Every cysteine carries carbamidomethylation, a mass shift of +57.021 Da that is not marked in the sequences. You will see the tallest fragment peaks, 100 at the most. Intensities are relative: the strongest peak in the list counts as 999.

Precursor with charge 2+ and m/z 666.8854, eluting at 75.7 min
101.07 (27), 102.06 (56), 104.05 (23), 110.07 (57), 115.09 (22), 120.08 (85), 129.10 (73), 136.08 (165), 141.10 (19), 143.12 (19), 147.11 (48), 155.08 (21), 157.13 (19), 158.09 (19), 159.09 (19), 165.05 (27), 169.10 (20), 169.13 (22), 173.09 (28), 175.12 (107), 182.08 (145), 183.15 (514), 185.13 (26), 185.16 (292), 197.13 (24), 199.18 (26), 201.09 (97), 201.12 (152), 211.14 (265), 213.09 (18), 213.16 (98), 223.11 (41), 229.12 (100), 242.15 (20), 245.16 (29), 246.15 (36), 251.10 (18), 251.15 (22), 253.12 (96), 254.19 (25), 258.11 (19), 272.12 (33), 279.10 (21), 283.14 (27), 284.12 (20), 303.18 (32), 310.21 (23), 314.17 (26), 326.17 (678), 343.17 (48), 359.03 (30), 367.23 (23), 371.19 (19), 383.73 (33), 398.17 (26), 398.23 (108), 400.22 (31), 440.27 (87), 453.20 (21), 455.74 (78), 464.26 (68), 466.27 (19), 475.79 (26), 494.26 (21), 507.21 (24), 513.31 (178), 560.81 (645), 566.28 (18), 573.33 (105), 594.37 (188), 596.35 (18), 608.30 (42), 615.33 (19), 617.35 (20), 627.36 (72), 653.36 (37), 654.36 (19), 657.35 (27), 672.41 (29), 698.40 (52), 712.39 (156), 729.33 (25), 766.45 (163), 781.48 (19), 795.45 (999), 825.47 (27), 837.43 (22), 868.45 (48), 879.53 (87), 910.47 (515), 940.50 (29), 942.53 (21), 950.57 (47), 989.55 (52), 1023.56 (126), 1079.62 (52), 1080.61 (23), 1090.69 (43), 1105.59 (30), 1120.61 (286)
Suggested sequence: VIPLDPANPLGAR
Certainty: 99%
Alternative assignments: -
Chemical formula: C60H101N17O17; Theoretical neutral mass: 1331.7561 Da; Cleavages seen: 11 of 12
Peaks accounted for:
* 795.45 = y8
* 326.17 = PLD internal
* 560.81 = y11++
* 910.47 = y9
* 183.15 = IP-CO internal
* 185.16 = a2
* 1120.61 = y11
* 211.14 = IP internal
* 513.31 = y5
* 201.12 = LD-CO internal
* 1023.56 = y10
* 398.23 = y8++
* 175.12 = y1
* 229.12 = LD internal
* 213.16 = b2
* 455.74 = y9++
* 627.36 = y6
* 698.40 = y7
* 608.30 = PLDPAN internal
* 246.15 = y2
* 303.18 = y3
* 283.14 = PAN internal
* 398.17 = DPAN internal
* 310.21 = b3
* 494.26 = PLDPA internal
* 284.12 = DPA internal
* 242.15 = LGA internal
* 617.35 = y12++
* 169.10 = PA internal
* 158.09 = y1-NH3
* 141.10 = PA-CO internal
* 213.09 = DP internal

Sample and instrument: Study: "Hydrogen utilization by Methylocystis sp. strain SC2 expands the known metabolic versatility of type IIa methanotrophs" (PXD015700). The sample analysed here came from Methylocystis hydrogenophila. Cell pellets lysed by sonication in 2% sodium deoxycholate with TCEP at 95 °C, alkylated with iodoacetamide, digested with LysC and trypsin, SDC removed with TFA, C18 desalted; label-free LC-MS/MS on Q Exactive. Digestion: trypsin. Measurements were performed with Q Exactive as the instrument.